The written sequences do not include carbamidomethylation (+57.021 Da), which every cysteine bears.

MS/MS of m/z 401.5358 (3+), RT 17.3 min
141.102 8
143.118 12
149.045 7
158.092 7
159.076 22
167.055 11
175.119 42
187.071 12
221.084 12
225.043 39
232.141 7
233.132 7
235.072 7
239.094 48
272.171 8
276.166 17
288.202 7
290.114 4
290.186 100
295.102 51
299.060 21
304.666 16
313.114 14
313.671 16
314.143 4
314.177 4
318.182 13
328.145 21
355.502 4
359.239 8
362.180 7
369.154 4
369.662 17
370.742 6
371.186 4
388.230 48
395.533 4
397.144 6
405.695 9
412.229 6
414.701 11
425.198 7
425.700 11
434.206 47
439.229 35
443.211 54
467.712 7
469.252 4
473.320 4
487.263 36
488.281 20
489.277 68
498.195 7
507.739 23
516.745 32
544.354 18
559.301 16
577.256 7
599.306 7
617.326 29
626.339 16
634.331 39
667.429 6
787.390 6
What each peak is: 175.119 is y1 +R; 232.141 is y2 +G; 388.230 is y4 +GV; 489.277 is y5 +T; 626.339 is y6 +H; 313.671 is y6²⁺; 371.186 is y7²⁺ +D; 414.701 is y8²⁺ +S; 443.211 is y9²⁺ +G; 516.745 is y10²⁺ +F; 318.182 is b2 +(+42.01)-KF; 577.256 is b5 +GSD; 158.092 is y1-NH3; 304.666 is y6-H2O²⁺; 362.180 is y7-H2O²⁺; 405.695 is y8-H2O²⁺; 434.206 is y9-H2O²⁺; 507.739 is y10-H2O²⁺; 143.118 is a1; 290.186 is a2; 395.533 is p-H2O³⁺; 159.076 is TG internal; 397.144 is GSDH internal
Sequence: (+42.01)-KFGSDHTGVGR 95%
PTMs: acetylation on the N-terminus
Formula: C51H79N17O17
Explained intensity: 49%
Source protein: Shiftless antiviral inhibitor of ribosomal frameshifting protein (SHFL, Q9NUL5)
Position in protein: 34-44
Species: Homo sapiens
Measured neutral mass: 1201.586 Da

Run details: The biological material was derived from Homo sapiens. Experimental condition: run type: fraction series; strain: Jurkat; material: cell lysate; extract: ubiquitinated peptides (COFRADIC enrichment); method: Q Exactive. Digestion of the proteins employed trypsin. The data were collected using HCD fragmentation.